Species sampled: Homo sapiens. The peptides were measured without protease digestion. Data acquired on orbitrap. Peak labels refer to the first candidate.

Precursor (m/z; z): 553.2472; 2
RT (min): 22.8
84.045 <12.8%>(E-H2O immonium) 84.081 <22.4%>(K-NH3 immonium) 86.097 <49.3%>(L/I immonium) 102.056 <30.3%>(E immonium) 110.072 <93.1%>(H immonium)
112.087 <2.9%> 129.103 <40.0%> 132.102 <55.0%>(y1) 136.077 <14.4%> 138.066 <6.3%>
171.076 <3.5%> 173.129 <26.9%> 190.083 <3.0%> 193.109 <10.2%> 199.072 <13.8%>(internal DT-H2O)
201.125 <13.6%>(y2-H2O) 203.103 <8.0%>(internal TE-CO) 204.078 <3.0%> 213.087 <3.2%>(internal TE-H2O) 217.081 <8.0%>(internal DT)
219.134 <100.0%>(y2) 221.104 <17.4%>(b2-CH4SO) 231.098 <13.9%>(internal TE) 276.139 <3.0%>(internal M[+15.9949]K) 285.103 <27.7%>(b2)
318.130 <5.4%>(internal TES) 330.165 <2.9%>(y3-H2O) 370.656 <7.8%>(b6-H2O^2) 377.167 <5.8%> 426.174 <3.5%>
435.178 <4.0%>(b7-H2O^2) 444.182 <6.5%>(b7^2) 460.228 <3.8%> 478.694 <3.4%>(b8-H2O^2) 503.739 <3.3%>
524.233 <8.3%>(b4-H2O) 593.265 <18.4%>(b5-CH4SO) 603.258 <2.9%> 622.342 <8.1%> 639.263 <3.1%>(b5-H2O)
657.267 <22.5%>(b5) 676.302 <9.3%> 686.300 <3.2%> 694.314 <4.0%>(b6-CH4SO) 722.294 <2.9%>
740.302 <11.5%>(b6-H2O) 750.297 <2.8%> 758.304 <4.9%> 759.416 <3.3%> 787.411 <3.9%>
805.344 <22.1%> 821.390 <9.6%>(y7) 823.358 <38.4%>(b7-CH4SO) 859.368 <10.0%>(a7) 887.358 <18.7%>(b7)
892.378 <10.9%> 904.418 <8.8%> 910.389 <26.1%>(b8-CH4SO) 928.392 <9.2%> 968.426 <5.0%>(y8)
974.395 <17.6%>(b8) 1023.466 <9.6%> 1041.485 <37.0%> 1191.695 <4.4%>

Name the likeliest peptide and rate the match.
HM[+15.9949]KEDTESL (prob. 99%)